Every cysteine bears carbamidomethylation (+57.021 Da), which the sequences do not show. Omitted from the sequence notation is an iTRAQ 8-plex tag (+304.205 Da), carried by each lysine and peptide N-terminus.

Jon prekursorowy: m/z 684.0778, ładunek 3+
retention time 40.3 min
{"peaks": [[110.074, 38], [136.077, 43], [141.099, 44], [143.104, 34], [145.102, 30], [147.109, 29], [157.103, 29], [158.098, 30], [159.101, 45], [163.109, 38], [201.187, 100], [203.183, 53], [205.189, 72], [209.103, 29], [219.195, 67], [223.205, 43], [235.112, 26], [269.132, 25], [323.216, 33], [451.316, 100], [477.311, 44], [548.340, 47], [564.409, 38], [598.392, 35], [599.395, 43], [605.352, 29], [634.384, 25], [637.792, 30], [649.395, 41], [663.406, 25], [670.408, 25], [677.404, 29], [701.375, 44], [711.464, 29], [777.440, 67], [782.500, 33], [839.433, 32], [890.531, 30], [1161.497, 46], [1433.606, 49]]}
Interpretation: ATATQLLQHAFIK - 99%
Modifications: only the fixed ones; Monoisotopic mass: 2049.2196 Da; Error: -3.9 ppm; Share of listed intensity explained: 23%; Cleavages seen: 8 of 12; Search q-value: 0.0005; Taxon: Felis catus; Measured neutral mass: 2049.212 Da; Residues the ladder does not order: A1-A3, L7-H9
Explained peaks: y1 at 451.316, y2 at 564.409, y3 at 711.464, y4 at 782.500, b3 at 548.340, b4 at 649.395, b5 at 777.440, b6 at 890.531

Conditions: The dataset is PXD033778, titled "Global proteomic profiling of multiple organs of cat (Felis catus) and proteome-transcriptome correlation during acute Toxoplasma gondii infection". The biological material was derived from Felis catus. Conditions of this sample: time: 7 days post-infection. Digestion protease: trypsin. Data were collected on TripleTOF 5600.